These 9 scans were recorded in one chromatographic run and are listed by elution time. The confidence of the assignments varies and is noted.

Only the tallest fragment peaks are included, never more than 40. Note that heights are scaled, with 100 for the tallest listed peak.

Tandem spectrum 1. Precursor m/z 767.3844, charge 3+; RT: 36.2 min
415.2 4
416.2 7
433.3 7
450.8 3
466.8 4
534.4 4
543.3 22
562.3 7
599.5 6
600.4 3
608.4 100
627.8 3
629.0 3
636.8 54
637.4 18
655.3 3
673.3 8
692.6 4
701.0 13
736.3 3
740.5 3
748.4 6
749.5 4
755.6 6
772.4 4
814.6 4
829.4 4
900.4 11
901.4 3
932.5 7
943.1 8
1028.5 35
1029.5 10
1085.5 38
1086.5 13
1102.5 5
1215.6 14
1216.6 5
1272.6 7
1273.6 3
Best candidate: (tmt)-GEP(ox)GSVGAQGP(ox)P(ox)GPSGEEGK(tmt)
Confidence: 0.70
Assignments:
415.2 4 ?
416.2 7 ?
433.3 7 y2+
450.8 3 ?
466.8 4 y7++
534.4 4 ?
543.3 22 b10++
562.3 7 y3+
599.5 6 ?
600.4 3 ?
608.4 100 y10++
627.8 3 y11-H2O++
629.0 3 ?
636.8 54 y11++
637.4 18 ?
655.3 3 b5-H2O+
673.3 8 ?
692.6 4 ?
701.0 13 y12++
736.3 3 y13++
740.5 3 ?
748.4 6 y5+
749.5 4 y5+ M+1
755.6 6 ?
772.4 4 b6+
814.6 4 y15++
829.4 4 b7+
900.4 11 b8+
901.4 3 b8+ M+1
932.5 7 y7+
943.1 8 y18++
1028.5 35 b9+
1029.5 10 b9+ M+1
1085.5 38 b10+
1086.5 13 b10+ M+1
1102.5 5 y9+
1215.6 14 y10+
1216.6 5 y10+ M+1
1272.6 7 y11+
1273.6 3 y11+ M+1

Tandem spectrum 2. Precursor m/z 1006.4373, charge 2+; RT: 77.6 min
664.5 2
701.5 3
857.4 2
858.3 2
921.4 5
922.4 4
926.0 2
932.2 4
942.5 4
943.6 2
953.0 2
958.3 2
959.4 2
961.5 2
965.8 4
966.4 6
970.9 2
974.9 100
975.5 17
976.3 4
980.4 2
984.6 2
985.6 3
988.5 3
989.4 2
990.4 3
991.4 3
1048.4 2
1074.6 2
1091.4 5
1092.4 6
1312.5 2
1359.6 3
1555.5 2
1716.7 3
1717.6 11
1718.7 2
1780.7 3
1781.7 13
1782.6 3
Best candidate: (tmt)-DINEC(cam)ETP(ox)GIC(cam)MN(deam)GR
Confidence: 0.35
Not ruled out: (tmt)-DINEC(cam)ETPGIC(cam)M(ox)N(deam)GR - 0.10
Same sequence; the site is what is uncertain.
Assignments under the best match:
664.5 2 ?
701.5 3 b4+
857.4 2 ?
858.3 2 ?
921.4 5 y8+
922.4 4 ?
926.0 2 ?
932.2 4 ?
942.5 4 ?
943.6 2 ?
953.0 2 ?
958.3 2 ?
959.4 2 ?
961.5 2 ?
965.8 4 ?
966.4 6 ?
970.9 2 ?
974.9 100 ?
975.5 17 ?
976.3 4 ?
980.4 2 ?
984.6 2 ?
985.6 3 ?
988.5 3 ?
989.4 2 ?
990.4 3 b6+
991.4 3 ?
1048.4 2 ?
1074.6 2 ?
1091.4 5 b7+
1092.4 6 ?
1312.5 2 ?
1359.6 3 ?
1555.5 2 ?
1716.7 3 ?
1717.6 11 ?
1718.7 2 ?
1780.7 3 b13+
1781.7 13 ?
1782.6 3 ?

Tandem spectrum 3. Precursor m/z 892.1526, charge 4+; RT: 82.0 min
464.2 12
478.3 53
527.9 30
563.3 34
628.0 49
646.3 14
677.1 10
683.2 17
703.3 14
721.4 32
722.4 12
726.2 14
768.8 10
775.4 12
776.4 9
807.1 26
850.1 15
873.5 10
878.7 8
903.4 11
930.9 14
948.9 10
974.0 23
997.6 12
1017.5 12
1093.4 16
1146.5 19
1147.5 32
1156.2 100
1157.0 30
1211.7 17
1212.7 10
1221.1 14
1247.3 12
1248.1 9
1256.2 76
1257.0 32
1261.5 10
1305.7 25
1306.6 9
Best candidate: (tmt)-TAMSTPHVAEPAENEHDEQDENGAEASAELR as its M+1 isotope
Confidence: 0.35
Not ruled out: (tmt)-TAMSTPHVAEPAEN(deam)EHDEQDENGAEASAELR - 0.35; (tmt)-TAMSTPHVAEPAENEHDEQ(deam)DENGAEASAELR - 0.10; (tmt)-TAMSTPHVAEPAENEHDEQDEN(deam)GAEASAELR - 0.05
Assignments under the best match:
464.2 12 ?
478.3 53 b7++
527.9 30 b8++
563.3 34 b9++
628.0 49 b10++
646.3 14 y6+
677.1 10 ?
683.2 17 b17+++
703.3 14 b5-H2O+
721.4 32 b5+
722.4 12 b5+ M+1
726.2 14 b18+++
768.8 10 b19+++
775.4 12 y7+
776.4 9 ?
807.1 26 b20+++
850.1 15 ?
873.5 10 ?
878.7 8 ?
903.4 11 y9+
930.9 14 b24+++
948.9 10 y26+++
974.0 23 b25+++
997.6 12 b26+++
1017.5 12 y10+
1093.4 16 b29+++
1146.5 19 y11+
1147.5 32 ?
1156.2 100 y21++
1157.0 30 ?
1211.7 17 y22-H2O++
1212.7 10 ?
1221.1 14 ?
1247.3 12 ?
1248.1 9 ?
1256.2 76 y23++
1257.0 32 ?
1261.5 10 y12+
1305.7 25 y24++
1306.6 9 ?

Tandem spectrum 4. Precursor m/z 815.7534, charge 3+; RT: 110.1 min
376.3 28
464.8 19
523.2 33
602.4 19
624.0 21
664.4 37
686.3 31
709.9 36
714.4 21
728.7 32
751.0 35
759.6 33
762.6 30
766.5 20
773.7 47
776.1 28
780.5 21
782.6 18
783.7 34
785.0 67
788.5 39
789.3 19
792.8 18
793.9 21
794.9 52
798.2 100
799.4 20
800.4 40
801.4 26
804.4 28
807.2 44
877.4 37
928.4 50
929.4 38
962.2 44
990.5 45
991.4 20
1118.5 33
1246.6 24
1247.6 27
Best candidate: (tmt)-TQAPSYLQQN(deam)GVQNYM(ox)K(tmt)
Confidence: 0.90
PTMs: a TMT 6/10/11-plex tag on the N-terminus, deamidation on N10, oxidation on M16 and a TMT 6/10/11-plex tag on K17 | Formula: C101[13C]8H171N25[15N]2O34S | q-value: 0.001
Assignments:
376.3 28 y1+
464.8 19 y5++
523.2 33 y2+
602.4 19 ?
624.0 21 b9++
664.4 37 y9++
686.3 31 y3+
709.9 36 b11++
714.4 21 b5+
728.7 32 y10++
751.0 35 ?
759.6 33 b12++
762.6 30 ?
766.5 20 ?
773.7 47 ?
776.1 28 ?
780.5 21 ?
782.6 18 ?
783.7 34 ?
785.0 67 y11++
788.5 39 ?
789.3 19 ?
792.8 18 ?
793.9 21 ?
794.9 52 ?
798.2 100 ?
799.4 20 ?
800.4 40 y4+
801.4 26 y4+ M+1
804.4 28 ?
807.2 44 ?
877.4 37 b6+
928.4 50 y5+
929.4 38 y5+ M+1
962.2 44 b15++
990.5 45 b7+
991.4 20 b7+ M+1
1118.5 33 b8+
1246.6 24 b9+
1247.6 27 ?

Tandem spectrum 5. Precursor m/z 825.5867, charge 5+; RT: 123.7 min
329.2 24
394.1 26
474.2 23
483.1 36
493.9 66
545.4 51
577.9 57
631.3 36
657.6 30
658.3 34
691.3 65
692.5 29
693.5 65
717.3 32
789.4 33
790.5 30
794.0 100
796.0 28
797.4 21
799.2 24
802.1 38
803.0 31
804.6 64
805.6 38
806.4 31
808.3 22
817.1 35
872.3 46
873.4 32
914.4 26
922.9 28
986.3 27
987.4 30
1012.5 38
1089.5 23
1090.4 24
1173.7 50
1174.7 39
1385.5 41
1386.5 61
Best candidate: (tmt)-VPAPESTASDEAPGAPAPPEPPESC(cam)APEPAPEGPSQSER as its M+2 isotope
Confidence: 0.50
Not ruled out: (tmt)-VPAPESTASDEAPGAPAPPEPPESC(cam)APEPAPEGPSQ(deam)SER as its M+1 isotope - 0.10
The extra dalton could be deamidation or an isotope peak.
Assignments under the best match:
329.2 24 b1+
394.1 26 ?
474.2 23 ?
483.1 36 ?
493.9 66 y9++
545.4 51 ?
577.9 57 y11++
631.3 36 ?
657.6 30 ?
658.3 34 ?
691.3 65 ?
692.5 29 ?
693.5 65 ?
717.3 32 ?
789.4 33 ?
790.5 30 ?
794.0 100 ?
796.0 28 ?
797.4 21 ?
799.2 24 ?
802.1 38 ?
803.0 31 ?
804.6 64 ?
805.6 38 ?
806.4 31 ?
808.3 22 ?
817.1 35 ?
872.3 46 ?
873.4 32 ?
914.4 26 y17++
922.9 28 ?
986.3 27 y9+
987.4 30 ?
1012.5 38 ?
1089.5 23 ?
1090.4 24 b21-H2O++
1173.7 50 ?
1174.7 39 ?
1385.5 41 ?
1386.5 61 ?

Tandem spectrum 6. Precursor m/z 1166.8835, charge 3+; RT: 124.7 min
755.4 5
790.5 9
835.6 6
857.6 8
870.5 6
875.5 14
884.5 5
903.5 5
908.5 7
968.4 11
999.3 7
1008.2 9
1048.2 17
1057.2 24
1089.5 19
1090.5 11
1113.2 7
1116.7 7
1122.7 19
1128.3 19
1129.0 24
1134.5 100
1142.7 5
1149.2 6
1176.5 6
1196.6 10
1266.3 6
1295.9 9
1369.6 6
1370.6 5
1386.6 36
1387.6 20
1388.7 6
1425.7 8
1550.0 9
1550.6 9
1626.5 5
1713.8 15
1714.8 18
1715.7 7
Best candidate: (tmt)-RSNSVDTGPSSSLST(ph)PTEPLSPTSSLGEERN
Confidence: 0.30
Not ruled out: (tmt)-RS(ph)NSVDTGPSSSLSTPTEPLSPTSSLGEERN - 0.10; (tmt)-RSNS(ph)VDTGPSSSLSTPTEPLSPTSSLGEERN - 0.10
Same sequence; the site is what is uncertain.
Assignments under the best match:
755.4 5 b5-H2O+
790.5 9 ?
835.6 6 ?
857.6 8 y16++
870.5 6 b6-H2O+
875.5 14 ?
884.5 5 b15-H2O++
903.5 5 ?
908.5 7 ?
968.4 11 ?
999.3 7 y19-H3PO4++
1008.2 9 b18-H3PO4++
1048.2 17 y19++ or b18-H2O++
1057.2 24 b18++
1089.5 19 y10+
1090.5 11 y10+ M+1
1113.2 7 b20-H3PO4++
1116.7 7 ?
1122.7 19 ?
1128.3 19 ?
1129.0 24 ?
1134.5 100 parent-H3PO4+++
1142.7 5 ?
1149.2 6 ?
1176.5 6 y11+
1196.6 10 b21-H2O++
1266.3 6 ?
1295.9 9 b23-H2O++
1369.6 6 y13-NH3+
1370.6 5 y13-NH3+ M+1
1386.6 36 y13+
1387.6 20 ?
1388.7 6 ?
1425.7 8 ?
1550.0 9 ?
1550.6 9 ?
1626.5 5 ?
1713.8 15 y16+
1714.8 18 y16+ M+1
1715.7 7 ?

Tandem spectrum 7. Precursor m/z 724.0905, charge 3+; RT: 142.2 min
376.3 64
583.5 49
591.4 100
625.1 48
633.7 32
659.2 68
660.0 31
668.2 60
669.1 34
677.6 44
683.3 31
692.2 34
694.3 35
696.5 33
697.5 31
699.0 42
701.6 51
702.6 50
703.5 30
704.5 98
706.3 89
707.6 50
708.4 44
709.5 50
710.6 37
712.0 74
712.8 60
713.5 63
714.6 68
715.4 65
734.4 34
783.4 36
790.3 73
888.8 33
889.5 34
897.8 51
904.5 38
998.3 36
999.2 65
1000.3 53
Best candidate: (tmt)-VQLLH(ox)SQNTSLINTK(tmt)
Confidence: 0.65
Assignments:
376.3 64 y1+
583.5 49 b8++
591.4 100 y3+
625.1 48 ?
633.7 32 b9++
659.2 68 ?
660.0 31 ?
668.2 60 y10++
669.1 34 ?
677.6 44 b10++
683.3 31 ?
692.2 34 ?
694.3 35 ?
696.5 33 ?
697.5 31 ?
699.0 42 ?
701.6 51 ?
702.6 50 ?
703.5 30 ?
704.5 98 y4+
706.3 89 ?
707.6 50 ?
708.4 44 ?
709.5 50 ?
710.6 37 ?
712.0 74 ?
712.8 60 ?
713.5 63 ?
714.6 68 ?
715.4 65 ?
734.4 34 ?
783.4 36 ?
790.3 73 b12++
888.8 33 ?
889.5 34 ?
897.8 51 ?
904.5 38 y6+
998.3 36 ?
999.2 65 ?
1000.3 53 ?

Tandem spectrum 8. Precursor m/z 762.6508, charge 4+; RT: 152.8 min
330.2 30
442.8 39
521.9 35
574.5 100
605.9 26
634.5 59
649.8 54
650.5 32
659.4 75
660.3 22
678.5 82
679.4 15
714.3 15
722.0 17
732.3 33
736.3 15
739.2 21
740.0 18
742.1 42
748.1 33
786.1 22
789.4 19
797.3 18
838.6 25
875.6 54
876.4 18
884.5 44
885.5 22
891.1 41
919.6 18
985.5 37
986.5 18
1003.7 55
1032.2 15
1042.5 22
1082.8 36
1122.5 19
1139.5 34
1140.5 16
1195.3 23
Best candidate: (tmt)-GSDGSVGPVGPAGPIGSAGPP(ox)GFPGAP(ox)GP(ox)K(tmt)
Confidence: 0.35
Assignments:
330.2 30 y4++
442.8 39 y7++
521.9 35 ?
574.5 100 ?
605.9 26 b12++
634.5 59 ?
649.8 54 y11++
650.5 32 ?
659.4 75 y4+
660.3 22 y4+ M+1
678.5 82 y12++
679.4 15 ?
714.3 15 b6-H2O+
722.0 17 ?
732.3 33 b6+
736.3 15 ?
739.2 21 b15++
740.0 18 ?
742.1 42 ?
748.1 33 ?
786.1 22 y15++
789.4 19 b7+
797.3 18 ?
838.6 25 ?
875.6 54 b19++
876.4 18 ?
884.5 44 y7+
885.5 22 y7+ M+1
891.1 41 y17++
919.6 18 y18++
985.5 37 b9+
986.5 18 b9+ M+1
1003.7 55 y20++
1032.2 15 y21++
1042.5 22 b10+
1082.8 36 b23++
1122.5 19 ?
1139.5 34 b11+
1140.5 16 b11+ M+1
1195.3 23 b26++

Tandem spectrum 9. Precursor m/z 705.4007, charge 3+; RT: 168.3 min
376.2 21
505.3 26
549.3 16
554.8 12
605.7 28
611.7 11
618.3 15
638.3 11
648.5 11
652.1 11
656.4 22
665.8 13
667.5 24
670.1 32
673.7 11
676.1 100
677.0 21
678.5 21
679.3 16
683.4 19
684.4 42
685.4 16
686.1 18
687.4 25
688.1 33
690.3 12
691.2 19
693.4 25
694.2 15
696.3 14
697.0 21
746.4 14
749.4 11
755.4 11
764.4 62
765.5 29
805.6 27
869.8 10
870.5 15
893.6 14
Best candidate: (tmt)-NVHLAPGW(kyn)LM(ox)QLEK(tmt)
Confidence: 0.85
PTMs: a TMT 6/10/11-plex tag on the N-terminus, oxidation to kynurenine on W8, oxidation on M10 and a TMT 6/10/11-plex tag on K14 | Formula: C90[13C]8H158N22[15N]2O25S | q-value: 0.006
Assignments:
376.2 21 y1+
505.3 26 y2+
549.3 16 ?
554.8 12 b8++
605.7 28 ?
611.7 11 b9++
618.3 15 y3+
638.3 11 ?
648.5 11 ?
652.1 11 ?
656.4 22 ?
665.8 13 ?
667.5 24 ?
670.1 32 ?
673.7 11 ?
676.1 100 y9++
677.0 21 ?
678.5 21 ?
679.3 16 ?
683.4 19 ?
684.4 42 ?
685.4 16 ?
686.1 18 ?
687.4 25 ?
688.1 33 ?
690.3 12 ?
691.2 19 ?
693.4 25 b4+
694.2 15 ?
696.3 14 ?
697.0 21 ?
746.4 14 y4+ or b5-H2O+
749.4 11 ?
755.4 11 ?
764.4 62 b5+
765.5 29 b5+ M+1
805.6 27 b12++
869.8 10 ?
870.5 15 ?
893.6 14 y5+

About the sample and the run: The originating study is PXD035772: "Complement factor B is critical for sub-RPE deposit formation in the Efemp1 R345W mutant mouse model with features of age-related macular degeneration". The sample is from Mus musculus. The digesting enzyme was trypsin. Setup: Orbitrap Fusion Lumos, CID. Low-resolution MS/MS; allow 0.5 m/z on fragment masses.